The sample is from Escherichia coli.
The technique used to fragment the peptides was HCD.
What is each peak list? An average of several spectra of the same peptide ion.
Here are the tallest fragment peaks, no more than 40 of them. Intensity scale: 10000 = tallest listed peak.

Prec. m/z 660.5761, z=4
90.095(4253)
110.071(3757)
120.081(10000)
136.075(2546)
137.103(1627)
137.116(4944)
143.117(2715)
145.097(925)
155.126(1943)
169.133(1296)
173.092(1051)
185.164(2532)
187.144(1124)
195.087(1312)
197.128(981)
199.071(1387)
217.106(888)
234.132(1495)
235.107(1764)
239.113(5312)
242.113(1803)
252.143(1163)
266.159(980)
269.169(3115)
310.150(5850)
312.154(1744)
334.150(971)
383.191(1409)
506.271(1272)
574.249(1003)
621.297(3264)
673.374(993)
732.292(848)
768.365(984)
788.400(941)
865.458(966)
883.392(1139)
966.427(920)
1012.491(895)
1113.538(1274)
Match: THAPVDFDTAVASTITSHDAGYINK[Label:13C(6)15N(2)]
P(correct): 0.99
Close rivals: none close
Molecular formula: C109[13C]6H175N29[15N]2O40; Theoretical neutral mass: 2638.2755 Da; Matched intensity: 70%; Backbone bonds with an ion: 12 of 24; From protein: Formate acetyltransferase 1 (pflB, P09373); Location: 68-92; Organism: Escherichia coli; Order taken from the database: T1-H2, P4-V5, T9-I15, S17-H18, A20-I23
Fragment annotation:
imm(H) 110.071
imm(F) 120.081
imm(Y) 136.075
y1-H2O 137.116
internal TA-CO 145.097
y1 155.126
internal PV-CO 169.133
internal TA 173.092
internal PV 197.128
b2 239.113
y2-NH3 252.143
y2 269.169
b3 310.150
internal PVD 312.154
internal APVD 383.191
b5 506.271
internal PVDFD 574.249
b6 621.297
y6 673.374
b7 768.365
y7 788.400
b8 883.392
b9-H2O 966.427
y9 1012.491
y10 1113.538